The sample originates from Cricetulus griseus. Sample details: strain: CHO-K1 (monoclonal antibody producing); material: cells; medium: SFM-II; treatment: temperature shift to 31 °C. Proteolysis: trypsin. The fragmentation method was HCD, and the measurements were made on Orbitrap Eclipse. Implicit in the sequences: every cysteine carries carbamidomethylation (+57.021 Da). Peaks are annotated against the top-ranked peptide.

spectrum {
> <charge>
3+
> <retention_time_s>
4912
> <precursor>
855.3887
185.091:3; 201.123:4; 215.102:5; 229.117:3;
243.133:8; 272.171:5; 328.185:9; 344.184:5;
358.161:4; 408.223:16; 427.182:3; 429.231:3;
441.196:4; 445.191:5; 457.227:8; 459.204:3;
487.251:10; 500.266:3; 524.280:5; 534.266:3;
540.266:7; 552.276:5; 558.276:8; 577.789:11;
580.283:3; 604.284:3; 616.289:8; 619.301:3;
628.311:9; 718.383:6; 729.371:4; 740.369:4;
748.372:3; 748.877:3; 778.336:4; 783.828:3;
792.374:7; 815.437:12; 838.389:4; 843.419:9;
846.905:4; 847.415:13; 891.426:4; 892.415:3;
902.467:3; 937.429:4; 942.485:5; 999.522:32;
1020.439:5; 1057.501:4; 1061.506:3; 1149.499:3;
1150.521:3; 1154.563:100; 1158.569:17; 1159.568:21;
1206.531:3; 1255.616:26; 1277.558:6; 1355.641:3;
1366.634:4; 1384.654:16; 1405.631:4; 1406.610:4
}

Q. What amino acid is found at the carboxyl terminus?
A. It is arginine (R).

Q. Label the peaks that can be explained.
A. {"y2": 272.171, "y6": 718.383, "y7": 815.437, "y7++": 408.223, "y8": 902.467, "y9": 999.522, "y9++": 500.266, "y10": 1159.568, "y10++": 580.283, "b6": 778.336, "b7": 891.426, "b9": 1149.499, "b10": 1206.531, "b11": 1277.558, "b12": 1405.631}

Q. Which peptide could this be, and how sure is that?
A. GIFCHYLEEGAQCPSPPSYVPR
Estimated confidence: fairly high

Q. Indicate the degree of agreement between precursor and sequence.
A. Theoretical m/z 855.3947; mass error -7.1 ppm.

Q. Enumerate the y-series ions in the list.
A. y2, y6, y7, y8, y9 and y10.

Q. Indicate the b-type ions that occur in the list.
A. b6, b7, b9, b10, b11 and b12.